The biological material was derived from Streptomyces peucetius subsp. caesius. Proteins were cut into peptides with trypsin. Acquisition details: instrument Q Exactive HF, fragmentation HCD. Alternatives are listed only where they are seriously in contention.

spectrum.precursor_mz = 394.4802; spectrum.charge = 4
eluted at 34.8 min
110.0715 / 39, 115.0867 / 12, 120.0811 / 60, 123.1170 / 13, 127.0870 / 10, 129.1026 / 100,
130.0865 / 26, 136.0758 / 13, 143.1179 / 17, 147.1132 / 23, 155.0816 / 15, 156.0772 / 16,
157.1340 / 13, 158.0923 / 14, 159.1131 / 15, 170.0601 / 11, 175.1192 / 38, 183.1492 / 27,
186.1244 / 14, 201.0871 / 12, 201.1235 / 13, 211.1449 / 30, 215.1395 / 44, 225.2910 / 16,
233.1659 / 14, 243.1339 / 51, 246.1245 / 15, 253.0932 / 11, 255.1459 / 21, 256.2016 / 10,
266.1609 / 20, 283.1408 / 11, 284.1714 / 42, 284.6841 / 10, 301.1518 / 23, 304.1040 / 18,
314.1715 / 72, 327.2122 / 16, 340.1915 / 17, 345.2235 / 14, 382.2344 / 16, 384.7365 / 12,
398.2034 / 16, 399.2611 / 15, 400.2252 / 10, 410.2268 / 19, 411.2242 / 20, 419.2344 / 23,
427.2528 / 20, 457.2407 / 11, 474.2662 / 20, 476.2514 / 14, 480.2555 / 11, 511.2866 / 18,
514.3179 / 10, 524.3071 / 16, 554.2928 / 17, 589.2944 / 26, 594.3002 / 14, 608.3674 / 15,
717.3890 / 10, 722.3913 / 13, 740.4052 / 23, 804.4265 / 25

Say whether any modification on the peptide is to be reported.
Modifications to report: none.

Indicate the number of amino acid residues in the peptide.
It has 15 residues.

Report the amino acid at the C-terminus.
Lysine, i.e. K.

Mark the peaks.
- y1 +K, 147.1132
- y2 +H, 284.1714
- y7, 740.4052
- y8^2 +P, 419.2344
- b2 +LE, 243.1339
- b3 +A, 314.1715
- b4 +L, 427.2528
- b5 +P, 524.3071
- y1-H2O, 129.1026
- y1-NH3, 130.0865
- y2-H2O, 266.1609
- y4-H2O, 480.2555
- y7-H2O, 722.3913
- y8-H2O^2, 410.2268
- a2, 215.1395
- a4, 399.2611
- int. EALP, 411.2242
- int. PGGKVD, 554.2928
- H immonium, 110.0715

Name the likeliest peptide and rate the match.
LEALPLTPGGKVDHK [firm, 99%]

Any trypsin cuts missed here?
1 (after K11).